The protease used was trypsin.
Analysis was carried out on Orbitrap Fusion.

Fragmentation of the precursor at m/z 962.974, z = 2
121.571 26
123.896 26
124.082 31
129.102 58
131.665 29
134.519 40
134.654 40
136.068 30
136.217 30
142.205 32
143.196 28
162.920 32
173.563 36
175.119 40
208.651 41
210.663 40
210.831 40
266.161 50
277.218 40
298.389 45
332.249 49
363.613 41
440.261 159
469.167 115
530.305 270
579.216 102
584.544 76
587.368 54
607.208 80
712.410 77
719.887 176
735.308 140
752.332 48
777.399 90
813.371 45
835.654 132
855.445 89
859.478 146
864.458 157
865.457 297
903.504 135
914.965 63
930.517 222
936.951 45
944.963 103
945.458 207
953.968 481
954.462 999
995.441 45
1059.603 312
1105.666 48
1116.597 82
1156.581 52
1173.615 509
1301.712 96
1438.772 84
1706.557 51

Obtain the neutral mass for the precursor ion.
Using (m/z − 1.00728) × 2, the mass is 1923.933 Da.

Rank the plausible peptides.
QQDDHKGWAFSGKPAPR
Chance of being right: 0.99

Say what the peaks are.
- y1, 175.119
- y4, 440.261
- y7, 712.410
- y8, 859.478
- y9, 930.517
- y10, 1116.597
- y11, 1173.615
- y12, 1301.712
- y13, 1438.772
- y13^2, 719.887
- y14^2, 777.399
- b6, 752.332
- b8, 995.441
- y11-17, 1156.581
- b4-18, 469.167
- b5-17, 607.208
- b6-17, 735.308
- precursor-18^2, 953.968
- precursor-17^2, 954.462
- int HK, 266.161